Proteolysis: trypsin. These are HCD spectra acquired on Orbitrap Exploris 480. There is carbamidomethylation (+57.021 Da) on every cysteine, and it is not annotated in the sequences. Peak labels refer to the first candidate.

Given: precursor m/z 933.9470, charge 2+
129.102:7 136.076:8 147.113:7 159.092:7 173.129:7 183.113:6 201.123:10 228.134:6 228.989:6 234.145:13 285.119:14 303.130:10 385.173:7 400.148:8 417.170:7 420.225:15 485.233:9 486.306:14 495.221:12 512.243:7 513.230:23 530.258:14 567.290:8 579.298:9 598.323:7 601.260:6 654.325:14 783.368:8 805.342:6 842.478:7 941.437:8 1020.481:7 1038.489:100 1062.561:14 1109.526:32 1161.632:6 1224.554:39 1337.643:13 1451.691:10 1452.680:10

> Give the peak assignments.
129.10,y1-H2O+
147.11,y1+
159.09,W immonium
173.13,a2+
183.11,b2-H2O+
201.12,b2+
228.13,internal NL
234.15,y2+
303.13,internal SGSA
385.17,internal PGTE
420.23,y3+
512.24,b6-H2O+
513.23,b6-NH3+
530.26,b6+
567.29,y4+
654.33,y5+
783.37,y6+
941.44,y8+
1020.48,y9-H2O+
1038.49,y9+
1109.53,y10+
1224.55,y11+
1337.64,y12+
1451.69,y13+

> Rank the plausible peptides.
ISGSANLS[+27.9949]APGTESFWSK
Estimated confidence: 0.90

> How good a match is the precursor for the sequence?
Referenced to the computed m/z of 933.9471, the error is -0.1 ppm.

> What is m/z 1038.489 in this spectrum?
The signal at m/z 1038.489 is annotated y9+: the last 9 residues (PGTESFWSK), charge 1+.

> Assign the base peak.
Peak at m/z 1038.489, assigned y9+: the last 9 residues (PGTESFWSK), charge 1+.